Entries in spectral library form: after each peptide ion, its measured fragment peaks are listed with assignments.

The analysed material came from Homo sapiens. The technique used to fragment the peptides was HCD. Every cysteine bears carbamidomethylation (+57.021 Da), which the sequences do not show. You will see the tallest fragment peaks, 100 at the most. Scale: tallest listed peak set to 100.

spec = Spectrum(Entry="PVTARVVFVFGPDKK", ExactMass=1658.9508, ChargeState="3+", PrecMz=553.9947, ions=[(120.046,5),(120.082,41,"imm. F"),(129.103,44,"y1-H2O"),(130.088,7,"y1-NH3"),(132.082,7),(136.077,13),(146.061,6),(147.114,13,"y1"),(159.093,19),(167.082,5),(169.135,68,"a2"),(170.061,18),(174.056,8),(175.120,5),(185.094,7,"internal PD-CO"),(191.083,20),(197.130,22,"b2"),(212.141,6),(213.088,12,"internal PD"),(219.151,5,"internal VF-CO"),(247.145,5,"internal VF"),(255.147,5),(257.198,5,"y2-H2O"),(270.110,12,"internal GPD"),(270.162,7),(272.174,26),(275.210,33,"y2"),(278.116,8),(285.138,11),(298.156,18),(312.698,6,"b6^2"),(315.183,7),(326.156,12),(341.185,15,"internal PDK"),(346.194,8,"y6^2"),(348.235,6),(362.232,20,"b7^2"),(378.731,5),(398.207,12,"internal GPDK"),(400.164,14),(400.270,10),(411.230,11),(417.181,7,"internal FGPD"),(435.766,18,"b8^2"),(437.891,5),(439.241,5),(471.308,4),(485.301,6,"b9^2"),(487.290,11,"y4"),(524.295,7),(527.330,7),(544.314,35,"y5"),(545.326,9),(547.232,9),(567.815,11),(586.351,34),(616.336,27),(623.303,9),(624.391,9,"b6"),(632.326,5),(640.330,8),(660.320,7),(668.294,9),(668.882,5),(673.371,7,"y6-H2O"),(674.403,9),(681.904,7,"y12^2"),(691.382,43,"y6"),(695.460,5,"a7"),(699.434,5),(717.337,4),(723.457,23,"b7"),(723.912,8,"y13-NH3^2"),(732.427,85,"y13^2"),(732.929,100,"y13^2 13C"),(745.479,5),(756.459,28),(773.467,17),(781.961,30,"y14^2"),(782.462,43,"y14^2 13C"),(790.449,11,"y7"),(832.370,16),(842.531,7,"a8"),(867.491,5),(870.526,43,"b8"),(884.518,18),(920.543,7),(937.524,9,"y8"),(941.602,7,"a9"),(942.598,7,"a9 13C"),(969.596,21,"b9"),(977.572,9),(1019.607,5),(1047.590,11),(1117.669,5),(1134.618,6),(1173.685,5,"b11"),(1189.640,10),(1231.673,6),(1288.722,6)])
Est. probability: 99%

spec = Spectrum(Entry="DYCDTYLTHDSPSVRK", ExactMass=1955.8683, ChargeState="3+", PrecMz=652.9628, ions=[(101.071,10),(110.071,11,"imm. H"),(120.081,13),(129.102,30,"y1-H2O"),(130.086,13,"y1-NH3"),(133.042,39,"imm. C(cam)"),(136.075,37,"imm. Y"),(143.118,6),(147.112,37,"y1"),(161.950,6),(180.555,6),(200.139,7),(233.092,8),(234.144,10),(243.135,6),(251.102,100,"a2"),(279.097,13,"b2"),(286.961,6),(299.169,14),(315.422,6),(344.074,7),(350.791,7),(439.127,10,"b3"),(445.388,6),(471.728,7),(513.766,11,"y9^2"),(554.927,9),(559.793,13),(615.286,9),(631.642,7),(635.302,8),(646.990,14),(673.392,26,"y6"),(685.319,10),(702.362,26,"y12^2"),(709.408,7),(759.871,41,"y13^2"),(784.388,8),(788.416,8,"y7"),(830.873,7,"y14-H2O^2"),(839.896,63,"y14^2"),(909.455,34),(925.469,11,"y8"),(1008.521,12,"y9-H2O"),(1026.523,12,"y9"),(1539.488,7)])
Est. probability: 99%

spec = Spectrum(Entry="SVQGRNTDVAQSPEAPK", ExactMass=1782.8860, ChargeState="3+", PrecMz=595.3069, ions=[(101.072,19,"imm. Q"),(102.056,7,"imm. E"),(114.092,7),(127.087,7),(129.103,31,"y1-H2O"),(130.087,12,"y1-NH3"),(136.076,7),(147.113,33,"y1"),(155.082,5),(157.098,5),(159.113,100,"a2"),(185.093,6),(187.108,32,"b2"),(197.129,8),(199.072,7),(200.104,9),(215.140,28),(216.100,6),(217.011,21),(217.082,7),(225.124,5),(226.156,9,"y2-H2O"),(227.105,8),(230.151,14),(243.135,6),(244.167,45,"y2"),(260.054,13),(260.198,4),(271.155,5,"y5^2"),(276.065,8),(294.149,26),(298.142,10,"b3-NH3"),(312.158,6),(314.137,6,"internal SPE"),(315.203,20,"y3"),(327.653,6),(332.038,99),(336.657,10),(345.179,6),(349.065,18),(369.695,9,"y7-H2O^2"),(371.157,13),(377.060,10),(385.175,6,"internal SPEA"),(386.194,6),(407.721,25),(409.178,7),(420.702,4,"b8-H2O^2"),(429.709,15,"b8^2"),(444.286,34),(465.241,7),(490.266,11),(541.301,37,"y5"),(544.251,11),(554.320,8),(555.767,14),(556.276,6),(559.310,6),(563.325,77),(584.275,4),(586.331,10),(586.824,10),(601.296,4),(618.325,11),(628.333,41,"y6"),(630.348,7),(655.285,5),(668.324,5),(672.308,34),(682.403,9),(717.383,18),(731.406,10),(735.372,17,"y14^2"),(738.386,6,"y7-H2O"),(739.367,12,"y7-NH3"),(743.384,5,"b7"),(753.477,7),(756.392,26,"y7"),(771.383,9),(777.400,6),(781.474,10),(790.401,6,"y15-H2O^2"),(790.896,11,"y15-NH3^2"),(791.394,14,"y15-NH3^2 13C"),(796.423,6),(799.404,44,"y15^2"),(814.434,77),(827.427,32,"y8"),(842.408,6),(857.370,5),(858.410,59,"b8"),(860.437,7),(896.498,42),(926.501,6,"y9"),(929.465,6),(931.478,5),(947.482,18),(950.475,8),(957.477,13,"b9"),(1028.518,15,"b10")])
Est. probability: 99%